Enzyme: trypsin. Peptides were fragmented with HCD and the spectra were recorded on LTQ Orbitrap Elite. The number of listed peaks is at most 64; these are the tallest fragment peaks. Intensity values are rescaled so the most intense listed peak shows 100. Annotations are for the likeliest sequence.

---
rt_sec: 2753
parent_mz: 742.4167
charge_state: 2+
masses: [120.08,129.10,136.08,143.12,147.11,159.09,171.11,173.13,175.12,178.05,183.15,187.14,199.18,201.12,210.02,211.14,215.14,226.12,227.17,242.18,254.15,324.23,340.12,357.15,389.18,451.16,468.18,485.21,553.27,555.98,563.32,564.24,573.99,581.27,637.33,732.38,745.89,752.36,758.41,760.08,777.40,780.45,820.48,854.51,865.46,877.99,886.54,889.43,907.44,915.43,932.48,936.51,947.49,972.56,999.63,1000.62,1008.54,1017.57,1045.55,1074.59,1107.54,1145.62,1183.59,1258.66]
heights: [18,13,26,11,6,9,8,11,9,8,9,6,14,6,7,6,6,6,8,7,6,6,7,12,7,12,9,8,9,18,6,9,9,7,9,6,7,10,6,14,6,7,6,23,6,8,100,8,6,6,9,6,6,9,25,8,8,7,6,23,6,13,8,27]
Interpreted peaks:
ion	m/z
y1+ +K	147.11
y5+	563.32
y8+ +PII	886.54
y9+ +I	999.63
b4+	357.15
b5+ +Q	485.21
y1-H2O+	129.10
y2-NH3+	201.12
b4-NH3+	340.12
b5-NH3+	468.18
b6-NH3+	581.27
IPI internal	324.23
Candidate sequences: {"GANNQIPIIMLTAK": 0.90}
Mods: none | Calculated monoisotopic mass: 1482.8228 Da | Error: -2.7 ppm | Matched intensity: 29% | Cleavages seen: 5 of 13 | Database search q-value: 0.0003 | Residues whose order the peaks leave open: G1-N4, P7-I9, M10-A13